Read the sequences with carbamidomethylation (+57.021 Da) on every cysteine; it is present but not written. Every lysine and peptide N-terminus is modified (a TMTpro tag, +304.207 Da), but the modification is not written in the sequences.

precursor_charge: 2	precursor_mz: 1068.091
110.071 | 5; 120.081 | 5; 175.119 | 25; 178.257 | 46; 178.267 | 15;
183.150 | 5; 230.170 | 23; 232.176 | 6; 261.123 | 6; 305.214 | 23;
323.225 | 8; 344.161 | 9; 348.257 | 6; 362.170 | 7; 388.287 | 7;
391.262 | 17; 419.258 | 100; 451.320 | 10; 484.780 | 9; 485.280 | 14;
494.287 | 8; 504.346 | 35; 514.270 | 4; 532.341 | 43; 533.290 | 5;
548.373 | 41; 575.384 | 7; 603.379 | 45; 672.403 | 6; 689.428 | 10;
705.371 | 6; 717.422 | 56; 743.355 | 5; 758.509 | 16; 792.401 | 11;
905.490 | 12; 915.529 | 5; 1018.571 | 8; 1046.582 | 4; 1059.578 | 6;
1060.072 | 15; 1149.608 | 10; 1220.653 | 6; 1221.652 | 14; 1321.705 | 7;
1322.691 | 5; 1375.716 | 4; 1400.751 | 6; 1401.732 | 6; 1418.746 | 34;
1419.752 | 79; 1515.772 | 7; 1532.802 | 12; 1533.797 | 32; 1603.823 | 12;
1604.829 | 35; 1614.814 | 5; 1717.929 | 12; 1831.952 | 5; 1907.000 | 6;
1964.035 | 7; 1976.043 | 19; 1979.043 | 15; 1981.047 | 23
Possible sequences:
- NIANPTAMLLSATNMLR | 0.99
Modifications: only the fixed ones | Molecular formula: C85[13C]7H160N24[15N]2O27S2 | Protein: Isocitrate dehydrogenase [NAD] subunit, mitochondrial (Idh3b, Q91VA7) | Species: Mus musculus | Neutral mass: 2134.167 Da
Marked peaks:
| m/z | ion |
|---|---|
| 175.119 | y1 |
| 305.214 | intact tag |
| 391.262 | a1 |
| 419.258 | b1 |
| 504.346 | a2 |
| 514.270 | PTAML internal |
| 532.341 | b2 |
| 533.290 | y4 |
| 575.384 | a3 |
| 603.379 | b3 |
| 689.428 | a4 |
| 705.371 | y6 |
| 717.422 | b4 |
| 792.401 | y7 |
| 905.490 | y8 |
| 915.529 | b6 |
| 1018.571 | y9 |
| 1059.578 | parent-NH3++ |
| 1149.608 | y10 |
| 1220.653 | y11 |
| 1321.705 | y12 |
| 1400.751 | y13-H2O |
| 1401.732 | y13-NH3 |
| 1418.746 | y13 |
| 1515.772 | y14-NH3 |
| 1532.802 | y14 |
| 1603.823 | y15 |

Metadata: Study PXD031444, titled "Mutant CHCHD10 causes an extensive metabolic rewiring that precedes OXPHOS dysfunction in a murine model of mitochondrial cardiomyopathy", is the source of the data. Material from Mus musculus was analysed. Sample details: material: heart. The proteins underwent trypsin digestion. Instrument: Orbitrap Fusion Lumos (fragmentation by HCD).